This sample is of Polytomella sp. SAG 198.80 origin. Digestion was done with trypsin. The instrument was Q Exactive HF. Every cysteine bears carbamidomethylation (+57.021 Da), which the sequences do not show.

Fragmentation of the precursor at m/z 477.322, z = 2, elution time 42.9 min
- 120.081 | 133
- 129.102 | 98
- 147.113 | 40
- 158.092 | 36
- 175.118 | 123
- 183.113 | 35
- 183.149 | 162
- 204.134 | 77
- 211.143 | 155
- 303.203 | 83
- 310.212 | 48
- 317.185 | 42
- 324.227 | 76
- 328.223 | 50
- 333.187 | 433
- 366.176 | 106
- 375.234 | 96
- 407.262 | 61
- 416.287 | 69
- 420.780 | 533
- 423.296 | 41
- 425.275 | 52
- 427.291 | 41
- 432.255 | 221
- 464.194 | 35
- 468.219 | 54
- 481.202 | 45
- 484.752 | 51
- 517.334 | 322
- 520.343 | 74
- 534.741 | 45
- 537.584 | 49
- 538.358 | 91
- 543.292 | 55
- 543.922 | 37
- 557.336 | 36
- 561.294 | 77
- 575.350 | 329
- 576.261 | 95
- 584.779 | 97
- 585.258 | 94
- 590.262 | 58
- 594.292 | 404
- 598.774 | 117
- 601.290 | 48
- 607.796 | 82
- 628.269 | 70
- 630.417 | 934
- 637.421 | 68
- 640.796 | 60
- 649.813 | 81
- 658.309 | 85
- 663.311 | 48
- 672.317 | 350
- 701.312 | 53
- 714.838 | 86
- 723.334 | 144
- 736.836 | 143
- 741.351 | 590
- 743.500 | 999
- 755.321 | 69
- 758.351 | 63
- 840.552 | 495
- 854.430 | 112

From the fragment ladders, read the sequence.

The precursor is at m/z 477.322, its charge is 2+, and its neutral mass is 952.629 Da.

y series read C-terminus first; origin at water plus a proton (19.018):
y1 147.113: +128.095 = K
y2 204.134: +57.021 = G
y3 303.203: +99.069 = V
y4 416.287: +113.084 = L/I
y5 517.334: +101.047 = T
y6 630.417: +113.083 = L/I
y7 743.500: +113.083 = L/I
y8 840.552: +97.052 = P
Gap from the last y ion to MH+: 113.08 = L/I

From a start of one proton (1.007), the b ions read from the N-terminal end:
b2 211.143: +210.136 = a gap that fits L/I + P (order open)
b3 324.227: +113.084 = L/I
b5 538.358: +214.131 = a gap that fits L/I + T (order open)

For the matched peptide, LPLLTLVGK, the calculated mass is 952.632 Da. The steps do not tell L from I, so the letters chosen there are not shown by the ladders.

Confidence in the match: almost certain
Peaks accounted for:
743.500	y7
630.417	y6
420.780	y8++
840.552	y8
517.334	y5
183.149	a2
211.143	b2
129.102	y1-H2O
538.358	b5
303.203	y3
204.134	y2
324.227	b3
520.343	b5-H2O
416.287	y4
425.275	PLLT internal
328.223	LLT internal
310.212	LLT-H2O internal
427.291	LTLV internal
147.113	y1